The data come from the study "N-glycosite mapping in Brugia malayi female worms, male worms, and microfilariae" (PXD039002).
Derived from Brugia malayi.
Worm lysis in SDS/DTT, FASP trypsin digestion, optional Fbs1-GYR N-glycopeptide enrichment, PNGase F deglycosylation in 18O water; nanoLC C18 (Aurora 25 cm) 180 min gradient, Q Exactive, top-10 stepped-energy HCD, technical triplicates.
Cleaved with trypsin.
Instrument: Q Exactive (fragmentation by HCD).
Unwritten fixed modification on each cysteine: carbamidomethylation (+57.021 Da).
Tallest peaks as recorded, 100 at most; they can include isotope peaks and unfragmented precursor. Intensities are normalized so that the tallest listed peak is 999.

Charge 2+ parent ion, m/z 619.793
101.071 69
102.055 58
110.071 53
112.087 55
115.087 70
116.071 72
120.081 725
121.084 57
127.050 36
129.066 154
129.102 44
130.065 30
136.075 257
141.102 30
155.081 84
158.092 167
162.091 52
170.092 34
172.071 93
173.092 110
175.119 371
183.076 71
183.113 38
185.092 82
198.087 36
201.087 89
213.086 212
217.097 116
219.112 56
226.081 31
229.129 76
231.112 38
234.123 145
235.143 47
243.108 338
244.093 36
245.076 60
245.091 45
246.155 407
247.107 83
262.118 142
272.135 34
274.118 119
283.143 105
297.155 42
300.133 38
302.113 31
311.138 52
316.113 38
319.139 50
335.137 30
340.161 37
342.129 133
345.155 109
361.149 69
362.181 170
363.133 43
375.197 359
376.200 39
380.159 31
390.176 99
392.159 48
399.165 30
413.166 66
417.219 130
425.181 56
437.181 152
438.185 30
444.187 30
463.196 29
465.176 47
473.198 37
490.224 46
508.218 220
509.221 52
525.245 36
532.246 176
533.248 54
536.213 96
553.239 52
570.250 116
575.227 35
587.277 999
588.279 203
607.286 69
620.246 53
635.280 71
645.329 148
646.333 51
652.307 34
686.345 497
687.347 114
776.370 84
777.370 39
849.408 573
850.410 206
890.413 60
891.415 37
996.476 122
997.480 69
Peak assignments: {"101.07": "a2", "102.06": "imm(E)", "112.09": "imm(R-NH3)", "120.08": "imm(F)", "121.08": "imm(F) isotope", "129.07": "b2", "136.08": "imm(Y)", "158.09": "y1-NH3", "172.07": "GN internal", "173.09": "EA-CO internal", "175.12": "y1", "183.08": "EA-H2O internal", "185.09": "PD-CO internal", "201.09": "EA internal", "213.09": "PD internal", "226.08": "b3-NH3", "229.13": "y2-NH3", "234.12": "NF-CO internal", "243.11": "b3", "245.08": "DE internal", "246.16": "y2", "262.12": "NF internal", "283.14": "FY-CO internal", "311.14": "FY internal", "316.11": "DEA internal", "319.14": "GNF internal", "342.13": "PDE internal", "362.18": "a4", "375.20": "y3", "376.20": "y3 isotope", "390.18": "b4", "413.17": "PDEA internal", "425.18": "NFY internal", "473.20": "y4-NH3", "490.22": "y4", "525.25": "a5", "536.21": "b5-NH3", "553.24": "b5", "570.25": "y5-NH3", "587.28": "y5", "588.28": "y5 isotope", "635.28": "b6-NH3", "652.31": "b6", "686.35": "y6", "687.35": "y6 isotope", "849.41": "y7", "850.41": "y7 isotope", "996.48": "y8", "997.48": "y8 isotope"}
Matches:
#1 AGNFYVPDEAR (0.99)
Molecular formula: C55H79N15O18
Source protein: Large ribosomal subunit protein uL30 (bma-rpl-7, A0A0I9N3I6)
Protein positions: 79-89